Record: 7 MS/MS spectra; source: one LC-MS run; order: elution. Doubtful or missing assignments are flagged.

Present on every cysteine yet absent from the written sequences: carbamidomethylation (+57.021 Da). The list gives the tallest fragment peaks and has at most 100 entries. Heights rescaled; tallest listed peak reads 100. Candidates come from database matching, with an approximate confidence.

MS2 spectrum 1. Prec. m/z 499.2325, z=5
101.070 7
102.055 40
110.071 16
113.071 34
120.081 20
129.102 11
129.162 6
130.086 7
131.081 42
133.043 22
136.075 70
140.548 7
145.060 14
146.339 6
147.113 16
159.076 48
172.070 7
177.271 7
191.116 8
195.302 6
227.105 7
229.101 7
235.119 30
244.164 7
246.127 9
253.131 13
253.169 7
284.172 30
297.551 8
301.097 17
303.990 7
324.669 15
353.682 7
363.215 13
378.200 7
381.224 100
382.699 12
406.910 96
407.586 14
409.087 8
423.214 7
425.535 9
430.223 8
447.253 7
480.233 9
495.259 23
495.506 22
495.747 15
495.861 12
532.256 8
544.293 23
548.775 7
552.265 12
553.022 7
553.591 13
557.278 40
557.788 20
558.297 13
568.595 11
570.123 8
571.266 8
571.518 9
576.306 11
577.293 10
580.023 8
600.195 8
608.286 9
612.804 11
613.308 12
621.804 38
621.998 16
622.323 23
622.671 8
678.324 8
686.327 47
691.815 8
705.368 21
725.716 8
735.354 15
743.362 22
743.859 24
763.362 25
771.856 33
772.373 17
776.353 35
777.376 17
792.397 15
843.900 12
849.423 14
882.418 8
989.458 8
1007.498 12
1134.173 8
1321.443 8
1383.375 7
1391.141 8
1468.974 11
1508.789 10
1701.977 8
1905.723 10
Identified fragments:
| m/z | ion |
|---|---|
| 147.113 | y1+ +K |
| 284.172 | y2+ +H |
| 381.224 | y3+ +P |
| 191.116 | y3++ |
| 544.293 | y4+ +Y |
| 557.278 | y9++ |
| 621.804 | y10++ +E |
| 686.327 | y11++ +E |
| 771.856 | y13++ +GN |
| 159.076 | b2+ +GT |
| 735.354 | b6+ |
| 129.102 | y1-H2O+ |
| 130.086 | y1-NH3+ |
| 363.215 | y3-H2O+ |
| 548.775 | y9-NH3++ |
| 612.804 | y10-H2O++ |
| 301.097 | b3-H2O+ |
| 571.266 | b5-NH3+ |
| 423.214 | b8-H2O++ |
| 989.458 | b10-H2O+ |
| 131.081 | a2+ |
| 430.223 | internal CLR |
| 577.293 | internal CLRF |
| 102.055 | imm(E) |
| 110.071 | imm(H) |
| 120.081 | imm(F) |
| 133.043 | imm(C(cam)) |
| 136.075 | imm(Y) |
| 613.308 | y10-H2O++ isotope |
Peptide candidates:
1. GTCLRFAGSGNEENRNNAYPHK [probable, 90%]
Formula: C103H158N36O35S
Theoretical neutral mass: 2491.1411 Da
Error: -6.0 ppm
Backbone bonds with an ion: 10 of 21
Observed mass: 2491.126 Da

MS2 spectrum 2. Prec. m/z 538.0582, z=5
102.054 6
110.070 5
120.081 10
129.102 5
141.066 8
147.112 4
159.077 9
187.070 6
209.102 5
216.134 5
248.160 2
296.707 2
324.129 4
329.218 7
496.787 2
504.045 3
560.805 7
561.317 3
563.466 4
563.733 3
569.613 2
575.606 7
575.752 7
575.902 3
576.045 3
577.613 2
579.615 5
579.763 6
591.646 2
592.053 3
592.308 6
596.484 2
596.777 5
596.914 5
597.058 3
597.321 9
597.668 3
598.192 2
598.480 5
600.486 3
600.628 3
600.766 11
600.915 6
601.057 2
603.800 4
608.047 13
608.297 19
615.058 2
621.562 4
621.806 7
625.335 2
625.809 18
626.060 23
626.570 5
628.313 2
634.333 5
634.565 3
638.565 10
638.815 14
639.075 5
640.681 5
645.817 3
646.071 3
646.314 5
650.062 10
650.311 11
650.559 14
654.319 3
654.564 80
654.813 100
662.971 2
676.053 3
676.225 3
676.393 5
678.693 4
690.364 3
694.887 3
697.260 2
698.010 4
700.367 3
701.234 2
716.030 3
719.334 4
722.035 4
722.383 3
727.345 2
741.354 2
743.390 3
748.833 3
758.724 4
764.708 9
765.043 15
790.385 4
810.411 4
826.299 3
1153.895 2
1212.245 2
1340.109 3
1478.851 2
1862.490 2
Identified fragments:
| m/z | ion |
|---|---|
| 147.112 | y1+ +K |
| 248.160 | y2+ +T |
| 496.787 | y8++ |
| 560.805 | y9++ +Q |
| 625.335 | y10++ +E |
| 597.321 | y15+++ |
| 678.693 | y17+++ +DE |
| 810.411 | y20+++ +HEE |
| 187.070 | b2+ +AD |
| 764.708 | b20+++ |
| 129.102 | y1-H2O+ |
| 159.077 | a2+ |
| 102.054 | imm(E) |
| 110.070 | imm(H) |
| 765.043 | b20+++ isotope |
Peptide candidates:
1. ADAHEEDELRAAEEQRIQSLM(ox)TK [probable, 90%]
Formula: C109H180N34O43S
Theoretical neutral mass: 2685.2664 Da
Error: -4.4 ppm
Backbone bonds with an ion: 10 of 22
Observed mass: 2685.255 Da

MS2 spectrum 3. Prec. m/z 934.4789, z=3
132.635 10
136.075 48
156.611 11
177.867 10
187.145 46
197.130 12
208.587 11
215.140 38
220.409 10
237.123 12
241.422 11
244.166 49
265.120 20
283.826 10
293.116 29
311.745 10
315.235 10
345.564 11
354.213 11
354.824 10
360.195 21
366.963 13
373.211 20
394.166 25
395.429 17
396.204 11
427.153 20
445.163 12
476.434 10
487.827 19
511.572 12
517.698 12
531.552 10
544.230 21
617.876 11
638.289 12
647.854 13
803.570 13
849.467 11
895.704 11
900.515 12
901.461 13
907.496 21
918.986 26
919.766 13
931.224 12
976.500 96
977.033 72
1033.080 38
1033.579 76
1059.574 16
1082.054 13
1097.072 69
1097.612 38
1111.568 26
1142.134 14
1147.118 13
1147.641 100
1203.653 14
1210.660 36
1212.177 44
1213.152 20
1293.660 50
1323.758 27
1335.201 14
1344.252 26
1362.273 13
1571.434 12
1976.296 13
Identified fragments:
| m/z | ion |
|---|---|
| 244.166 | y2+ +PK |
| 373.211 | y3+ +E |
| 976.500 | y17++ |
| 1097.072 | y19++ +QI |
| 1293.660 | y22++ +YET |
| 215.140 | b2+ +IT |
| 197.130 | b2-H2O+ |
| 360.195 | b3-H2O+ |
| 187.145 | a2+ |
| 136.075 | imm(Y) |
Peptide candidates:
1. ITYETQISPRPQPESVSCILQEPK with an M+1 precursor [possible, 60%]
2. none of these [possible, 40%]
Observed mass: 2800.415 Da (M+1 peak)

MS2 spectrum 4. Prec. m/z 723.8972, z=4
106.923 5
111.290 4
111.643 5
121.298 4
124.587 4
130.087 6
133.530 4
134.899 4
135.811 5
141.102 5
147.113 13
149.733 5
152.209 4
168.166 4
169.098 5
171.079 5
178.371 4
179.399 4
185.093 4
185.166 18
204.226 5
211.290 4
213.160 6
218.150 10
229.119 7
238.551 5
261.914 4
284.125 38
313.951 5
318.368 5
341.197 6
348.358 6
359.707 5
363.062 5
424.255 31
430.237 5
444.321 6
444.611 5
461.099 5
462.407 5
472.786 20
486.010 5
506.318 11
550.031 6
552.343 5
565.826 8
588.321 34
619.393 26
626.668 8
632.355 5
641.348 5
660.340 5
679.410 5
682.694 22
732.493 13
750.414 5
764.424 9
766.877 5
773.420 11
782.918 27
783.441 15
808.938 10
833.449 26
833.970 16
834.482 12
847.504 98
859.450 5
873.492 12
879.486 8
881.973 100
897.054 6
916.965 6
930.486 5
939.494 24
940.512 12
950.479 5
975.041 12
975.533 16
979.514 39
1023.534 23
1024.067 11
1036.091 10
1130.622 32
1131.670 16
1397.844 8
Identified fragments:
| m/z | ion |
|---|---|
| 147.113 | y1+ +K |
| 218.150 | y2+ +A |
| 444.321 | y4+ +LL |
| 782.918 | y14++ |
| 833.449 | y15++ +T |
| 881.973 | y16++ +P |
| 588.321 | y16+++ |
| 939.494 | y17++ +D |
| 626.668 | y17+++ |
| 1023.534 | y19++ +PA |
| 682.694 | y19+++ |
| 506.318 | b4+ |
| 619.393 | b5+ +I |
| 847.504 | b7+ +LD |
| 424.255 | b7++ |
| 472.786 | b8++ +P |
| 1130.622 | b10+ +AD |
| 130.087 | y1-NH3+ |
| 930.486 | y17-H2O++ |
| 141.102 | internal PA-CO |
| 169.098 | internal PA |
| 229.119 | internal LD |
| 284.125 | internal DPA |
| 552.343 | internal PIILD |
Peptide candidates:
1. (ac)-PRPIILDPADPTGNLGHNARWDLLAK [probable, 90%]
Formula: C130H206N38O37
Theoretical neutral mass: 2891.5406 Da
Error: +6.6 ppm
Backbone bonds with an ion: 11 of 25
Observed mass: 2891.560 Da

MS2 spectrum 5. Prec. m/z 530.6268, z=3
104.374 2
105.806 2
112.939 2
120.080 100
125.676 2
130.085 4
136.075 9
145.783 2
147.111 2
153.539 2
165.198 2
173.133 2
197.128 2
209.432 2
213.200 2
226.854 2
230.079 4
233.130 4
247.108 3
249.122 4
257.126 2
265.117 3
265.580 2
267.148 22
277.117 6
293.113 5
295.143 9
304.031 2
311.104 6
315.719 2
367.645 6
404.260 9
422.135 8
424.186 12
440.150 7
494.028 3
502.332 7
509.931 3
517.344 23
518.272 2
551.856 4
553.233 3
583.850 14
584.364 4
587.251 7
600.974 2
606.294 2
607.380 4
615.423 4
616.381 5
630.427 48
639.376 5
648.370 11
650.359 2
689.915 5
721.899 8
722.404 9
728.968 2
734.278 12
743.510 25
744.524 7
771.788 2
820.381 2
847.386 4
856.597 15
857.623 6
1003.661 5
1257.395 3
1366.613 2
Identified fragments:
| m/z | ion |
|---|---|
| 147.111 | y1+ +K |
| 404.260 | y3+ +TR |
| 517.344 | y4+ +L |
| 630.427 | y5+ +L |
| 315.719 | y5++ |
| 743.510 | y6+ +I |
| 856.597 | y7+ +I |
| 583.850 | y9++ +YM(ox) |
| 648.370 | y10++ +E |
| 721.899 | y11++ +F |
| 295.143 | b2+ +FF |
| 424.186 | b3+ +E |
| 587.251 | b4+ +Y |
| 734.278 | b5+ +M(ox) |
| 130.085 | y1-NH3+ |
| 267.148 | a2+ |
| 249.122 | internal FE-CO |
| 265.117 | internal EY-CO |
| 277.117 | internal FE |
| 293.113 | internal EY |
| 311.104 | internal YM(ox) |
| 422.135 | internal EYM(ox)-H2O |
| 440.150 | internal EYM(ox) |
| 553.233 | internal EYM(ox)I |
| 120.080 | imm(F) |
| 136.075 | imm(Y) |
| 722.404 | y11++ isotope |
Peptide candidates:
1. FFEYM(ox)IILLTRK [confident, 99%]
Formula: C77H120N16O18S
Theoretical neutral mass: 1588.8687 Da
Error: -6.4 ppm
Backbone bonds with an ion: 10 of 11
Observed mass: 1588.859 Da

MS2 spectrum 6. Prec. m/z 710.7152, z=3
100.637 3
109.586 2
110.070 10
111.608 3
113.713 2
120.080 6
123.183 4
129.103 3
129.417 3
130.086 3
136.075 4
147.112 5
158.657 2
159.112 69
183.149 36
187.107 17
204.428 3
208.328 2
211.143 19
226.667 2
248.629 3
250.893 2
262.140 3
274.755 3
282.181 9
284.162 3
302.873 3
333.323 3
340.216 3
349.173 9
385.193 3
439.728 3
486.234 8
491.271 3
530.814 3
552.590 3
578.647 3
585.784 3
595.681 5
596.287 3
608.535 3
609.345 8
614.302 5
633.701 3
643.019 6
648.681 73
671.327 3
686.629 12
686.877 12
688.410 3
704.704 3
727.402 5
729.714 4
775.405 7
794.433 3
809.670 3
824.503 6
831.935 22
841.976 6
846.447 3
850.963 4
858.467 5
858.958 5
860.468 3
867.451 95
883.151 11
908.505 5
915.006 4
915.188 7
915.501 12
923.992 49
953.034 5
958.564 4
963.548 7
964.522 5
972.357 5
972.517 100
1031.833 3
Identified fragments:
| m/z | ion |
|---|---|
| 147.112 | y1+ +K |
| 262.140 | y2+ +D |
| 349.173 | y3+ +S |
| 486.234 | y4+ +H |
| 775.405 | y12++ |
| 831.935 | y13++ +L |
| 867.451 | y14++ +A |
| 923.992 | y15++ +L |
| 972.517 | y16++ +P |
| 648.681 | y16+++ |
| 187.107 | b2+ +SV |
| 284.162 | b3+ +P |
| 129.103 | y1-H2O+ |
| 130.086 | y1-NH3+ |
| 596.287 | y5-H2O+ |
| 915.006 | y15-H2O++ |
| 159.112 | a2+ |
| 704.704 | parent-H2O+++ |
| 183.149 | internal PL-CO |
| 211.143 | internal PL |
| 282.181 | internal PLA |
| 110.070 | imm(H) |
| 120.080 | imm(F) |
| 136.075 | imm(Y) |
Peptide candidates:
1. SVPLALQRVFYELQHSDK [confident, 99%]
Formula: C97H152N26O28
Theoretical neutral mass: 2129.1269 Da
Error: -1.5 ppm
Backbone bonds with an ion: 9 of 17
Observed mass: 2129.124 Da

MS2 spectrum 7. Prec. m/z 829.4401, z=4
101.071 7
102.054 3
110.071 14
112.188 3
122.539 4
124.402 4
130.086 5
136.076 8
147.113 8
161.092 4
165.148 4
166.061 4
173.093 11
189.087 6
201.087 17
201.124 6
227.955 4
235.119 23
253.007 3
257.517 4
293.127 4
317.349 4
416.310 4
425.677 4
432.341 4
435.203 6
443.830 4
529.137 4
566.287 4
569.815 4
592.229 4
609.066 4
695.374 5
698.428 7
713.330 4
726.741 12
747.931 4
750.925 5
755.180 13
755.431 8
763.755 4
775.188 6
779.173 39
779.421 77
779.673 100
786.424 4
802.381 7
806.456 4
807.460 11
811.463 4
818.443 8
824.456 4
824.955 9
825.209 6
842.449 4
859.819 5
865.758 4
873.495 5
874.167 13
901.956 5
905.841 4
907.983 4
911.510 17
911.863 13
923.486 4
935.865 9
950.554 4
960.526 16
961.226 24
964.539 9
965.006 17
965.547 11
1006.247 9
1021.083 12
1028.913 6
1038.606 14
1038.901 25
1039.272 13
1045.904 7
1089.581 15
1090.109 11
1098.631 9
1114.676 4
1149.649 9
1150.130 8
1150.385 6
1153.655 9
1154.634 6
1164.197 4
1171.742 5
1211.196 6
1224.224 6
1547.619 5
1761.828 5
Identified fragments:
| m/z | ion |
|---|---|
| 147.113 | y1+ +K |
| 1089.581 | y17++ |
| 1038.901 | y25+++ |
| 779.421 | y25++++ |
| 201.087 | b2+ +AE |
| 435.203 | b4+ +PH |
| 750.925 | b13++ |
| 807.460 | b14++ +L |
| 130.086 | y1-NH3+ |
| 173.093 | a2+ |
| 101.071 | imm(Q) |
| 102.054 | imm(E) |
| 110.071 | imm(H) |
| 136.076 | imm(Y) |
| 779.673 | y25++++ isotope |
Peptide candidates:
1. AEPHFLSILQ(deam)HLLLVRNDYEARPQYYK [unlikely, 30%]
2. AEPHFLSILQHLLLVRNDYEARPQYYK with an M+1 precursor [unlikely, 15%]
3. AEPHFLSILQHLLLVRN(deam)DYEARPQYYK [unlikely, 10%]
4. AEPHFLSILQHLLLVRNDYEARPQ(deam)YYK [unlikely, 5%]
5. none of these [possible, 40%]
Observed mass: 3313.731 Da

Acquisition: The biological material was derived from Homo sapiens. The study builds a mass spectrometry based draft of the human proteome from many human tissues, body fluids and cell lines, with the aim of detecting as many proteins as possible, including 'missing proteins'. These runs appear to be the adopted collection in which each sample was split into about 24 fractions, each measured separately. enzyme=trypsin. Frag. method: HCD.